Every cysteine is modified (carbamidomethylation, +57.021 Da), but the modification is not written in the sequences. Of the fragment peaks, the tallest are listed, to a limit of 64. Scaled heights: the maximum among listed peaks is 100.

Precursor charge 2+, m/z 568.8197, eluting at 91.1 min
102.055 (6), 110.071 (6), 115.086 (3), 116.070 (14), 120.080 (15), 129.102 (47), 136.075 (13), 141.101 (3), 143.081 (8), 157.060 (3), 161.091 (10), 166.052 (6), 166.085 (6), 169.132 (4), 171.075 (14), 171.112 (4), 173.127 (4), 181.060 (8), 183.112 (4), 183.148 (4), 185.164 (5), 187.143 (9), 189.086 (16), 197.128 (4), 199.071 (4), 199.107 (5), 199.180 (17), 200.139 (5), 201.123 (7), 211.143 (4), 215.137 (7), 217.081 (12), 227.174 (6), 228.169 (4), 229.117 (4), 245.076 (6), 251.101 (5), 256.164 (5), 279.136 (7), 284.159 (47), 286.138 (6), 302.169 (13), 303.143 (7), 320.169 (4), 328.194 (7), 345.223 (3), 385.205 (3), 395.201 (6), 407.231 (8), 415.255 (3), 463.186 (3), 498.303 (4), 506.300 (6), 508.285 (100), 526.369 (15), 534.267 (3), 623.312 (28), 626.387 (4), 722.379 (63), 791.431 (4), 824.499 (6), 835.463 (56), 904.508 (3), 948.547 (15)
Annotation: {"y4": 508.285, "y6": 722.379, "y7": 835.463, "b3-H2O": 284.159, "y5": 623.312, "int. II-CO": 199.180, "b2": 189.086, "y8": 948.547, "b2-H2O": 171.075, "b3": 302.169, "immonium Y": 136.075, "a2": 161.091, "int. TI-CO": 187.143, "int. TI": 215.137, "y3-NH3": 328.194, "int. II": 227.174, "int. TI-H2O": 197.128, "y2-H2O": 171.112, "int. YR": 320.169, "b4": 415.255, "int. VDYR": 534.267, "y3": 345.223}
Suggested sequence: STIIVDYRGL 0.99
Mods: none
Molecular formula: C51H85N13O16
Matched intensity: 60%
Bonds covered: 6 of 9
Taxon: Bacillus subtilis
Precursor neutral mass: 1135.625 Da
Residues the ladder does not order: S1-T2, R8-L10

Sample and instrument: The analysed material came from Bacillus subtilis subsp. subtilis str. 168. The sample: strain: 168 trp+; material: cells (intracellular proteins); extract: Lys-C digest; method: Q Exactive, HCD. For these spectra the fragmentation method was HCD.